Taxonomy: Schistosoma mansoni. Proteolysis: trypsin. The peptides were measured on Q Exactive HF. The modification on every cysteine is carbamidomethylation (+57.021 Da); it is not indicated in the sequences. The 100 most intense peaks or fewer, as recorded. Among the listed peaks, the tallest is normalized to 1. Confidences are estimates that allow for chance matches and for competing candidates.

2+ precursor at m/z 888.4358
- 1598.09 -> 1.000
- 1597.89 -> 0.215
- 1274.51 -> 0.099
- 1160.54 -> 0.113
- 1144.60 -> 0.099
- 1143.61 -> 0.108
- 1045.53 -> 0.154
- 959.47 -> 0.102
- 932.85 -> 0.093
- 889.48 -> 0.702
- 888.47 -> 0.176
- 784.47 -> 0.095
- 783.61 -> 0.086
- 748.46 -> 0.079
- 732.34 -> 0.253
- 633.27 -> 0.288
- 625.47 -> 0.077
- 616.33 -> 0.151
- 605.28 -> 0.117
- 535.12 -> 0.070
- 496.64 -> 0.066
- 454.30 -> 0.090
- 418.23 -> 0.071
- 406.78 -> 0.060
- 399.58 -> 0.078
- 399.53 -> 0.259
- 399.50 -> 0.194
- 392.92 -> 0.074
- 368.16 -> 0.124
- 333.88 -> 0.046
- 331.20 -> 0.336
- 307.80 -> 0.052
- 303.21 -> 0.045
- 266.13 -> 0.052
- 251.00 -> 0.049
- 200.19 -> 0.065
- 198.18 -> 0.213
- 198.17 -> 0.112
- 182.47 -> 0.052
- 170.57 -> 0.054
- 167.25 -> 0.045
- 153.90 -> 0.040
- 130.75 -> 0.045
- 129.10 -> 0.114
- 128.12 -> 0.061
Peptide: (pyro)-QQQQHVVQSNPTSPSK
Confidence: 90%
Not ruled out: none in contention
PTMs: cyclisation to pyroglutamate on the N-terminus | Elemental formula: C74H118N24O27 | Error: -1.6 ppm | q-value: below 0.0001 | From protein: Epsin 4/enthoprotin, putative (A0A3Q0KN75) | Taxon: Schistosoma mansoni | Precursor neutral mass: 1774.857 Da | Order not fixed by the main ion series: Q1-Q3, Q4-H5, V7-Q8, S9-N10, P11-T12, P14-K16
Fragment assignments: [(129.10, "y1-18"), (331.20, "y3"), (368.16, "b3"), (418.23, "y4"), (605.28, "a5"), (616.33, "y6"), (633.27, "b5"), (732.34, "b6"), (959.47, "b8"), (1143.61, "y11"), (1160.54, "b10")]